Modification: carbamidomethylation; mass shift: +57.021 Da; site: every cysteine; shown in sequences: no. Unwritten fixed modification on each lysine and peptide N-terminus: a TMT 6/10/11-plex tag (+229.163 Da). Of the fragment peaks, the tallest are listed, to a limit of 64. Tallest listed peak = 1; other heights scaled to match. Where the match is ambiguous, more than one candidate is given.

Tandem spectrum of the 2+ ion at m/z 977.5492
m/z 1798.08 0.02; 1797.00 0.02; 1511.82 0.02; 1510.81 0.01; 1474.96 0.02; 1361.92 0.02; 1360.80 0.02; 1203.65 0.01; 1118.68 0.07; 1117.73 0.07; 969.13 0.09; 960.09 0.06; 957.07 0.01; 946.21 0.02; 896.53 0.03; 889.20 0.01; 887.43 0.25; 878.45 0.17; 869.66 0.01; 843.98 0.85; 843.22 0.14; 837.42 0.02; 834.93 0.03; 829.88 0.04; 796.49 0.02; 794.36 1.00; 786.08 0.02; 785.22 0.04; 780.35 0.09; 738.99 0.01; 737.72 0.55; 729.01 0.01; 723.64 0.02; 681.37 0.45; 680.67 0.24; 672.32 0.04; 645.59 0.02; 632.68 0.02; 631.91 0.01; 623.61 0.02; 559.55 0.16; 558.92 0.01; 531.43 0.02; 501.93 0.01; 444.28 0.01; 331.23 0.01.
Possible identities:
* TISNKDQDLIVSY (confident)
Cleavages seen: 7 of 12
Source protein: Calnexin 1 (PAPYR_8154, A0ABQ8UFE8)
Position in protein: 122-134
Precursor neutral mass: 1953.084 Da
Specificity: one end was not made by the enzyme
Residues the ladder does not order: T1-D6
Annotation: b(6)++ at 559.55 | b(7)++ at 623.61 | b(8)++ at 681.37 | b(9)++ at 737.72 | b(10)++ at 794.36 | b(11)++ at 843.98 | b(12)-NH3++ or b(12)-H2O++ at 878.45 | b(12)++ at 887.43 | b(6) at 1117.73 | b(8) at 1360.80 | b(8) isotope at 1361.92

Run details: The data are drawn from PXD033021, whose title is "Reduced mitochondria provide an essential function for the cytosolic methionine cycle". Sample source (organism): Paratrimastix pyriformis. Peptides were generated by digestion with trypsin. For these measurements the instrument was Orbitrap Fusion and fragmentation was done by CID. Expect fragment mass errors of up to 0.5 m/z.